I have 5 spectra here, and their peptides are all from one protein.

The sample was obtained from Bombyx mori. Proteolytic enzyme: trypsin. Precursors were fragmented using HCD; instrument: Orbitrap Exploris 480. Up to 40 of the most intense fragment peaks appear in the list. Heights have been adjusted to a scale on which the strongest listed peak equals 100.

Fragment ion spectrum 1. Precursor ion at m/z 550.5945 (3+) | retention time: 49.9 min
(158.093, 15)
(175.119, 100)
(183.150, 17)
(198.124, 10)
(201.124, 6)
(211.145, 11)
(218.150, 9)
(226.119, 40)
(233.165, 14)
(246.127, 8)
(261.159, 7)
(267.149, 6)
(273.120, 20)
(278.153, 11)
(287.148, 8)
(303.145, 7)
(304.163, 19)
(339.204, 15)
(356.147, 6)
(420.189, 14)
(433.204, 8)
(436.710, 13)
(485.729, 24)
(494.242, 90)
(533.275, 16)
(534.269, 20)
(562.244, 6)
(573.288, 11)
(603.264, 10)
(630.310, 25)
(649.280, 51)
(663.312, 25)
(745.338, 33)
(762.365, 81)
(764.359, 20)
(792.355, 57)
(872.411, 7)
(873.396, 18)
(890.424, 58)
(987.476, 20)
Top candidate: YRVDEELDGPEEAK [0.99]
Marked peaks: 218.15 (y2 +AK), 573.29 (y5 +PEE), 287.15 (y5 2+), 630.31 (y6 +G), 745.34 (y7 +D), 534.27 (b4), 663.31 (b5 +E), 792.36 (b6 +E), 201.12 (y2-NH3), 303.15 (b2-NH3), 764.36 (a6), 356.15 (internal PEE)

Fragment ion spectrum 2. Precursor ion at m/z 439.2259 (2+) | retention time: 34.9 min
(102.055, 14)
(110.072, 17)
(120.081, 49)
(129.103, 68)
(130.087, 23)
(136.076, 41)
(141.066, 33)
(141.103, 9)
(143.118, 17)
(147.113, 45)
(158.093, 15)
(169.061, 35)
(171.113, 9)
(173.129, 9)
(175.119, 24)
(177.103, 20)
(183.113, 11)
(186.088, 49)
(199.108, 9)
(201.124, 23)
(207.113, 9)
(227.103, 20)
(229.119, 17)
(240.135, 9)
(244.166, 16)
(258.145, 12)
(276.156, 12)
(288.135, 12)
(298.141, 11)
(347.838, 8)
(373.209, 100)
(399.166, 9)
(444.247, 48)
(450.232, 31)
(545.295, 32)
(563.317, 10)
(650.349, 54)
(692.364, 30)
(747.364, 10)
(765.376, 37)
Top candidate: ANFTAPEK [0.99]
Marked peaks: 147.11 (y1 +K), 276.16 (y2 +E), 373.21 (y3 +P), 444.25 (y4 +A), 545.30 (y5 +T), 692.36 (y6 +F), 186.09 (b2 +AN), 129.10 (y1-H2O), 130.09 (y1-NH3), 258.15 (y2-H2O), 169.06 (b2-NH3), 158.09 (a2), 199.11 (internal PE-CO), 227.10 (internal PE), 298.14 (internal APE), 102.06 (imm E), 120.08 (imm F)

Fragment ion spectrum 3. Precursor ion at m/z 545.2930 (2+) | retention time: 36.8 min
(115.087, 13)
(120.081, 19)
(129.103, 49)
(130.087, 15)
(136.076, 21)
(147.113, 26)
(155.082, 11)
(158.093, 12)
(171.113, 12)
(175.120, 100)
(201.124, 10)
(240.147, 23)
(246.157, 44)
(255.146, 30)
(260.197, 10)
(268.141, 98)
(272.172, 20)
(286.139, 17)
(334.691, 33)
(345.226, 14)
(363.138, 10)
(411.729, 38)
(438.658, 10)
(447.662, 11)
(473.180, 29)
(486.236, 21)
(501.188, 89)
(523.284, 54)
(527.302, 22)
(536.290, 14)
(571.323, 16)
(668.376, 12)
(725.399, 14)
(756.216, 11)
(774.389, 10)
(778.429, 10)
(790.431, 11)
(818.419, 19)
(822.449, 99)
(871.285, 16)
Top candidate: [-17.0265]-QRPGPPTTPR [0.99]
Marked peaks: 175.12 (y1 +R), 272.17 (y2 +P), 571.32 (y5 +PTT), 668.38 (y6 +P), 334.69 (y6 2+), 725.40 (y7 +G), 822.45 (y8 +P), 411.73 (y8 2+), 268.14 (b2 +[-17.0265]-QR), 818.42 (b8), 158.09 (y1-NH3), 255.15 (y2-NH3), 240.15 (a2), 536.29 (p-H2O 2+), 155.08 (internal PG)

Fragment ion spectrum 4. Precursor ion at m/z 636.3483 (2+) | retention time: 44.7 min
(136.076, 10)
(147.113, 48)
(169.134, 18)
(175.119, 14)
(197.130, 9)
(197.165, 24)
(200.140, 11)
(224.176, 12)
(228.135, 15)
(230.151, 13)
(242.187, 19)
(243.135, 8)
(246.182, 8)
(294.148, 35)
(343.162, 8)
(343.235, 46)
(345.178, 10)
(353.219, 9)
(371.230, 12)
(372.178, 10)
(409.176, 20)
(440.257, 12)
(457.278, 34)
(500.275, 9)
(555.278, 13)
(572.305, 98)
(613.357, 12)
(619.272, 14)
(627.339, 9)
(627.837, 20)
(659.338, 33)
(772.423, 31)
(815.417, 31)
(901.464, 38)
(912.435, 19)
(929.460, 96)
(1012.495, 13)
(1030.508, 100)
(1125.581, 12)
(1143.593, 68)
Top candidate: KLEELSDNPVK [0.99]
Marked peaks: 147.11 (y1 +K), 246.18 (y2 +V), 343.24 (y3 +P), 457.28 (y4 +N), 572.31 (y5 +D), 659.34 (y6 +S), 772.42 (y7 +L), 901.46 (y8 +E), 1030.51 (y9 +E), 1143.59 (y10 +L), 242.19 (b2 +KL), 371.23 (b3 +E), 500.28 (b4 +E), 613.36 (b5 +L), 815.42 (b7 +SD), 929.46 (b8 +N), 1125.58 (b10 +PV), 555.28 (y5-NH3), 1012.50 (y9-H2O), 224.18 (b2-H2O), 353.22 (b3-H2O), 912.44 (b8-NH3), 627.34 (p-H2O 2+), 627.84 (p-NH3 2+), 169.13 (internal PV-CO), 197.13 (internal PV), 243.14 (internal LE), 372.18 (internal LEE)

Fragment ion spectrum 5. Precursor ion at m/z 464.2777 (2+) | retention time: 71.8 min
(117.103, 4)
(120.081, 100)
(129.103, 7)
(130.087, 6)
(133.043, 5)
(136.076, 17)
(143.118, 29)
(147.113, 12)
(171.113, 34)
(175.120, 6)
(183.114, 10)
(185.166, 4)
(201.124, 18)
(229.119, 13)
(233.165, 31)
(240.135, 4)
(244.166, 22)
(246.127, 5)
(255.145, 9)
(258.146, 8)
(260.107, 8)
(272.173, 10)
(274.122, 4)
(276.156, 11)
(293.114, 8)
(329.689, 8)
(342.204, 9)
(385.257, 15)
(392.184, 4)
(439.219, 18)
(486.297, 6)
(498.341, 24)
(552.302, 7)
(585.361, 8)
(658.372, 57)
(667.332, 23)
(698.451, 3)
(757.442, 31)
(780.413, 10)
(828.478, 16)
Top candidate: VAVC[+57.0215]ILPR [0.99]
Marked peaks: 175.12 (y1 +R), 272.17 (y2 +P), 385.26 (y3 +L), 498.34 (y4 +I), 658.37 (y5 +C[+57.0215]), 329.69 (y5 2+), 757.44 (y6 +V), 828.48 (y7 +A), 171.11 (b2 +VA), 255.15 (y2-NH3), 143.12 (a2), 133.04 (imm C(cam))
Probably co-isolated: FLDIYEK (2+, m/z 464.25): 147.11 (y1), 276.16 (y2), 439.22 (y3), 552.30 (y4), 667.33 (y5), 780.41 (y6)

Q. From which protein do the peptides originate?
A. Uncharacterized protein (A0A8R1WHV7).

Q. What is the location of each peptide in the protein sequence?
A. KLEELSDNPVK (230-240), YRVDEELDGPEEAK (675-688), VAVCILPR (817-824), ANFTAPEK (849-856), QRPGPPTTPR (985-994).

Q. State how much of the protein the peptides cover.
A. Out of 1282 residues, 51; that is 4%.